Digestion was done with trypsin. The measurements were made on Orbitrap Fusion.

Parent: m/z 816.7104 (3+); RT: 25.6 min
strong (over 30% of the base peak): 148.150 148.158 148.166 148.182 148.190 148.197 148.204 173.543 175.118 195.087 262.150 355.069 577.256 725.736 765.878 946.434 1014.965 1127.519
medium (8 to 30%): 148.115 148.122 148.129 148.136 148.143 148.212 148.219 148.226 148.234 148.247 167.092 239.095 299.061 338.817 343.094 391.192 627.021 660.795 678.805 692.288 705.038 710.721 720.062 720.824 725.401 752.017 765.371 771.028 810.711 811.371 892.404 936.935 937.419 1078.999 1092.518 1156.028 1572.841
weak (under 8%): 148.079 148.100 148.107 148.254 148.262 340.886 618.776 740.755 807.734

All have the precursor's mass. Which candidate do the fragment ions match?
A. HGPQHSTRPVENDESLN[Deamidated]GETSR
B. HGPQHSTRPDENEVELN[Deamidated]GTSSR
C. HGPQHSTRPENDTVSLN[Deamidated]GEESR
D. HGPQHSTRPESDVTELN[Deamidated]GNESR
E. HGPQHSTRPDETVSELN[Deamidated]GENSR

Option: C; peptide: HGPQHSTRPENDTVSLN[Deamidated]GEESR.

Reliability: 99%
Peak identities: 167.092 a2 | 175.118 y1 | 195.087 b2 | 262.150 y2 | 391.192 y3 | 577.256 y5 | 678.805 b12^2 | 692.288 y6 | 720.824 b13-17^2 | 752.017 y20^3 | 810.711 precursor-18^3 | 892.404 y8 | 937.419 y17-18^2 | 946.434 y17^2 | 1014.965 y18^2 | 1078.999 y19^2 | 1092.518 y10 | 1127.519 b10 | 1156.028 y21^2